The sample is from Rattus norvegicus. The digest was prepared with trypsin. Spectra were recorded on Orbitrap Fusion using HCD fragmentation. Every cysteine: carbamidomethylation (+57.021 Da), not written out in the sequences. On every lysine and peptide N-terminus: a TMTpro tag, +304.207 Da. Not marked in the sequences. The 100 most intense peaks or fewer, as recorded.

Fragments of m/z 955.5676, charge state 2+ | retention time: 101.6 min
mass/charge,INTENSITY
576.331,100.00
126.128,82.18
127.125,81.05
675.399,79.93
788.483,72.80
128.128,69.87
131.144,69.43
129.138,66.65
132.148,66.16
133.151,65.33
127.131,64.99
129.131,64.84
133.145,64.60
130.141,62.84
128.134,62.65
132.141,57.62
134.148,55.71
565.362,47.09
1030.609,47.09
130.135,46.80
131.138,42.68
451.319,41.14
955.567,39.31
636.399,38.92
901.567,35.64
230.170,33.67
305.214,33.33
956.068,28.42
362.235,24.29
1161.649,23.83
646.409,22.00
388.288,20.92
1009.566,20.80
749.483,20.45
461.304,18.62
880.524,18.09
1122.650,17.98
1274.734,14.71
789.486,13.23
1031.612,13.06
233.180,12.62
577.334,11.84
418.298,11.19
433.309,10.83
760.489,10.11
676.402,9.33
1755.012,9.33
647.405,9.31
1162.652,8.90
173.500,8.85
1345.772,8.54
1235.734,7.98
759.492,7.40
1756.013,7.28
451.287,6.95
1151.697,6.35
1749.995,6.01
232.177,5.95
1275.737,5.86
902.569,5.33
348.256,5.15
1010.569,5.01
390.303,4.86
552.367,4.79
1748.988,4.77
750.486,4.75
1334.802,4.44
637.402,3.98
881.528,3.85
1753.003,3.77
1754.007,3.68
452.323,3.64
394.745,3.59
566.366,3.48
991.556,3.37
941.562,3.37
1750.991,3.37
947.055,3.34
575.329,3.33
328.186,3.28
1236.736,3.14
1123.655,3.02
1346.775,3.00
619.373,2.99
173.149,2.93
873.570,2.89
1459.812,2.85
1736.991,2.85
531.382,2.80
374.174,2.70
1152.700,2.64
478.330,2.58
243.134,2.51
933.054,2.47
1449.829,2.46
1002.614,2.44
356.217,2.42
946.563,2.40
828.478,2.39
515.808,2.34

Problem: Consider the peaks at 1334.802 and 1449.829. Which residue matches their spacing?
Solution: The two peaks differ by 115.027; this matches aspartate (D), residue mass 115.027.

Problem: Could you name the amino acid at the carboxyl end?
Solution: K, lysine.

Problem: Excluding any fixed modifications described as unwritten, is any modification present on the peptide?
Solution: No modification to report.

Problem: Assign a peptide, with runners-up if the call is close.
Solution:
1) GVDVIIEMLANK: 99%

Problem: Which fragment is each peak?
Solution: y1 = 451.319 | y2 = 565.362 | y3 = 636.399 | y4 = 749.483 | y5 = 880.524 | y6 = 1009.566 | y7 = 1122.650 | y8 = 1235.734 | y9 = 1334.802 | y10 = 1449.829 | b1 = 362.235 | b2 = 461.304 | b3 = 576.331 | b4 = 675.399 | b5 = 788.483 | b6 = 901.567 | b7 = 1030.609 | b8 = 1161.649 | b9 = 1274.734 | b10 = 1345.772 | b11 = 1459.812 | y3-NH3 = 619.373 | y6-H2O = 991.556 | a2 = 433.309 | a4 = 647.405 | a5 = 760.489 | a6 = 873.570 | a7 = 1002.614 | parent-H2O++ = 946.563 | parent-NH3++ = 947.055 | parent++ = 955.567 | int. IE = 243.134 | int. DVI = 328.186 | int. IIE = 356.217 | int. IEM = 374.174 | cleaved tag = 305.214 | reporter ion = 126.128 | reporter ion = 127.125 | reporter ion = 127.131 | reporter ion = 128.128 | reporter ion = 128.134 | reporter ion = 129.131 | reporter ion = 129.138 | reporter ion = 130.135 | reporter ion = 130.141 | reporter ion = 131.138 | reporter ion = 131.144 | reporter ion = 132.141 | reporter ion = 132.148 | reporter ion = 133.145 | reporter ion = 133.151 | reporter ion = 134.148 | y1 13C = 452.323 | y2 13C = 566.366 | b3 13C = 577.334 | y3 13C = 637.402 | b4 13C = 676.402 | y4 13C = 750.486 | b5 13C = 789.486 | y5 13C = 881.528 | b6 13C = 902.569 | parent++ 13C = 956.068 | y6 13C = 1010.569 | b7 13C = 1031.612 | y7 13C = 1123.655 | b8 13C = 1162.652 | y8 13C = 1236.736 | b9 13C = 1275.737 | b10 13C = 1346.775

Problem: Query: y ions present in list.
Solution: y1, y2, y3, y4, y5, y6, y7, y8, y9 and y10.

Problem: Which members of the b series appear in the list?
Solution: b1, b2, b3, b4, b5, b6, b7, b8, b9, b10 and b11.

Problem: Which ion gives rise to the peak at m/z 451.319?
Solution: Ion: y1. m/z: 451.319. Corresponds to the last residue (K), charge 1+.